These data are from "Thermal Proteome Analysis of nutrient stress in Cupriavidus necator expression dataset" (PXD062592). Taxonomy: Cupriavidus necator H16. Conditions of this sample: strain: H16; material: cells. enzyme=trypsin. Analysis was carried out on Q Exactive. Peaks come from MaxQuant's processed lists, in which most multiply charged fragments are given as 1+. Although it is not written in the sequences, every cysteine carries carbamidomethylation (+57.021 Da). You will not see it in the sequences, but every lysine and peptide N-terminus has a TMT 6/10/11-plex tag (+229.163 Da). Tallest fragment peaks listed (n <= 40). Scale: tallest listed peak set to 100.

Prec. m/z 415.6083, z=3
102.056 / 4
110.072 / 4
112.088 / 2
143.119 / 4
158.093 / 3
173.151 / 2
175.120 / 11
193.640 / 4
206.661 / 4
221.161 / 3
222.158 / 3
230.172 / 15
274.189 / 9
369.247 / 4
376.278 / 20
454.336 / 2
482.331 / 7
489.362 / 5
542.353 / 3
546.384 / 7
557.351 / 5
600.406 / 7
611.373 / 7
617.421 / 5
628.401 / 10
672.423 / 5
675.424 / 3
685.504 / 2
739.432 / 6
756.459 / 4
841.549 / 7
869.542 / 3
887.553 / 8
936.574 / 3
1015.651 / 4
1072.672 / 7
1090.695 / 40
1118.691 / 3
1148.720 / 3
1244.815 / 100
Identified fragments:
ion	m/z
precursor	1244.815
y1	376.278
cleaved tag	230.172
b3	628.401
b3-NH3	611.373
a3	600.406
y3	546.384
a6	841.549
b2-NH3	482.331
b5-NH3	739.432
y4	617.421
y2	489.362
b5	756.459
immonium E	102.056
b1++	193.640
b6	869.542
immonium R-NH3	112.088
Peptide call: RIEAGLK (prob. 0.99)
Theoretical neutral mass: 1243.8018 Da; Share of listed intensity explained: 61%; Measured neutral mass: 1243.803 Da; Residues the ladder does not order: I2-E3